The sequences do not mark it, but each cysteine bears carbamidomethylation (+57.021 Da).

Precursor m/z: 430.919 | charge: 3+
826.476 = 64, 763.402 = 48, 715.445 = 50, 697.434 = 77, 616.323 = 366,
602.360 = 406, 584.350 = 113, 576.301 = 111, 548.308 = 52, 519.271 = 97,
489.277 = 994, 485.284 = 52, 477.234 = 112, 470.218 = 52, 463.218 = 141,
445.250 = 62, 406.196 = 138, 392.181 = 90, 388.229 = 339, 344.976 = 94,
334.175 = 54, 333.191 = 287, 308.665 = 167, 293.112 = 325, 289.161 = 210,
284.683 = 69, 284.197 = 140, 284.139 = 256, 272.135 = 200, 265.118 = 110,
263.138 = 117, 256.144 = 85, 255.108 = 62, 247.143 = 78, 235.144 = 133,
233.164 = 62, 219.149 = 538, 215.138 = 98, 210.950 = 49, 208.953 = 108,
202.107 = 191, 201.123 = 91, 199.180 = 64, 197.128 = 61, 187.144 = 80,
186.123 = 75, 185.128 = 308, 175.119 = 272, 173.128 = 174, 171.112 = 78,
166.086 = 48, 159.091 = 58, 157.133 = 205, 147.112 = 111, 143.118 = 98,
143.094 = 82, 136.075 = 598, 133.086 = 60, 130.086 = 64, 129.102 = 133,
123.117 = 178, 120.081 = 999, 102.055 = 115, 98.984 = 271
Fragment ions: imm E (102.06) | imm Y (136.08) | a2+ (157.13) | y1+ (175.12) | b2+ (185.13) | y2-NH3+ (272.14) | b3+ (284.20) | y2+ (289.16) | int. AVY (334.18) | y3+ (388.23) | int. VYE (392.18) | int. YEI (406.20) | int. AVYE (463.22) | y4+ (489.28) | a5+ (548.31) | b5+ (576.30) | y5-H2O+ (584.35) | y5+ (602.36) | y6-H2O+ (697.43) | y6+ (715.45) | y7-H2O+ (826.48)
Likeliest peptide: IAVYEILTVNR
ID confidence: high
Modifications: none
Elemental formula: C59H99N15O17
Theoretical neutral mass: 1289.7343 Da
Intensity explained: 42%
Bonds covered: 8 of 10
Taxon: Acetivibrio thermocellus
Observed mass: 1289.735 Da
Order not fixed by the main ion series: I1-A2, Y4-E5

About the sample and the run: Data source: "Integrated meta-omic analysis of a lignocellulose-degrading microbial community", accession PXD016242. A cellulose-degrading, methane-producing microbial consortium (SEM1b) enriched from a biogas reactor was grown on spruce cellulose and sampled over its life cycle at eight time points in triplicate flasks. Metaproteomics, with metatranscriptomics and metabolomics, was used to estimate absolute protein and RNA levels and protein-to-RNA ratios per population over time. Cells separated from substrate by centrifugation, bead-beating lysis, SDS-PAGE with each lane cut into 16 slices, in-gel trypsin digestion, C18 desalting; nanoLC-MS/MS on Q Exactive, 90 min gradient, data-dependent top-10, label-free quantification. The sample: organism: SEM1b microbial consortium (Ruminiclostridium thermocellum, Coprothermobacter proteolyticus, Methanothermobacter thermautotrophicus and others); material: cells from culture; medium: spruce cellulose medium; time: 18 h. Peptides were generated by digestion with trypsin. Fragmentation: HCD; instrument: Q Exactive.